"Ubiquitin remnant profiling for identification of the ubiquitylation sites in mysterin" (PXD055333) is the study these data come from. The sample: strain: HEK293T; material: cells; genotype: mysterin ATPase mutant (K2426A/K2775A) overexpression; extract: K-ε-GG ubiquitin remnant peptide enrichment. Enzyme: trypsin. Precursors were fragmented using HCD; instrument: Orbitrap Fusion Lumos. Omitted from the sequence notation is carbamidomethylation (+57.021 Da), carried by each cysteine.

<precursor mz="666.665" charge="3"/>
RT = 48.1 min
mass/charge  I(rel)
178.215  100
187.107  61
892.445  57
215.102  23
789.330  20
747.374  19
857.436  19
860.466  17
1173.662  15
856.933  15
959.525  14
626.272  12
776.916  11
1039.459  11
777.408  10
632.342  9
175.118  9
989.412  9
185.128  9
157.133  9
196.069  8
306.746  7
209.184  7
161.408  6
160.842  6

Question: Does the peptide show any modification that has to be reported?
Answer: Yes, the peptide carries a diglycine remnant of ubiquitin on K16.

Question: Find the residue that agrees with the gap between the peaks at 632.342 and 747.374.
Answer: The observed gap, 115.032, agrees with the residue mass of aspartate (D), 115.027.

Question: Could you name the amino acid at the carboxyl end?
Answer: R (arginine).

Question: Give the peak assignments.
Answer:
m/z 175.118: y1 +R
m/z 632.342: y4 +SQK[+114.0429]
m/z 747.374: y5 +D
m/z 860.466: y6 +L
m/z 959.525: y7 +V
m/z 1173.662: y9 +TL
m/z 776.916: y13²⁺
m/z 856.933: y14²⁺ +C
m/z 892.445: y15²⁺ +A
m/z 215.102: b2 +DV
m/z 1039.459: b10
m/z 187.107: a2
m/z 857.436: y14²⁺ iso1

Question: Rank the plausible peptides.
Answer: DVACGANHTLVLDSQK[+114.0429]R
Certainty: firm

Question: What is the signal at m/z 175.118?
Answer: The peak at m/z 175.118 is y1: the last residue (R), charge 1+.

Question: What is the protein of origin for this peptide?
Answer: Protein RCC2 (RCC2, Q9P258), residues 334 to 350.

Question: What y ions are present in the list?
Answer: y1, y4, y5, y6, y7, y9, y13, y14 and y15.

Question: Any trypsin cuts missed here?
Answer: It has none.